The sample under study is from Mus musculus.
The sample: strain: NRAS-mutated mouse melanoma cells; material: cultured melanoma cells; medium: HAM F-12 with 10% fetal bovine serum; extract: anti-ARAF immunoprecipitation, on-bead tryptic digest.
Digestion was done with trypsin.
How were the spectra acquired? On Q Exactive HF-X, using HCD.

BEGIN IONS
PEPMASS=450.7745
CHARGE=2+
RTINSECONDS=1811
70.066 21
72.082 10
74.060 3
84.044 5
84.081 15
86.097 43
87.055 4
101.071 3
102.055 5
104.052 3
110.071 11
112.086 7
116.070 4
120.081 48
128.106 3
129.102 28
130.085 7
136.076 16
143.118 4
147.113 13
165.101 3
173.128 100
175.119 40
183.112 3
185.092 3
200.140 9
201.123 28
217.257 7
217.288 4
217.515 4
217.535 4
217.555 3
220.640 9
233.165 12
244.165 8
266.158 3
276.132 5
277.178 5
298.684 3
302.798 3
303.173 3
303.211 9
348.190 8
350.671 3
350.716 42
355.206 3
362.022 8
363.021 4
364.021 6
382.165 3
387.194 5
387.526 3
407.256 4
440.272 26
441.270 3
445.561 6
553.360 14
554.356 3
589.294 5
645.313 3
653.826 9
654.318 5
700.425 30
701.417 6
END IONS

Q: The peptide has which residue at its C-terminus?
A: R (arginine).

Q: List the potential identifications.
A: SIFIHKR
Estimated probability: 99%

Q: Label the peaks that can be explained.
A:
84.081: immonium K-NH3
86.097: immonium L/I
110.071: immonium H
112.086: immonium R-NH3
120.081: immonium F
173.128: a2
175.119: y1
183.112: b2-H2O
201.123: b2
266.158: internal HK
277.178: y4²⁺
303.211: y2
348.190: b3
350.716: y5²⁺
355.206: b6-NH3²⁺
407.256: y6²⁺
440.272: y3
553.360: y4
700.425: y5

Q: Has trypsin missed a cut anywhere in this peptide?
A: 1, after K6.

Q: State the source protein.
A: HECT domain E3 ubiquitin protein ligase 4 (Hectd4, E9Q2E4), residues 1953 to 1959.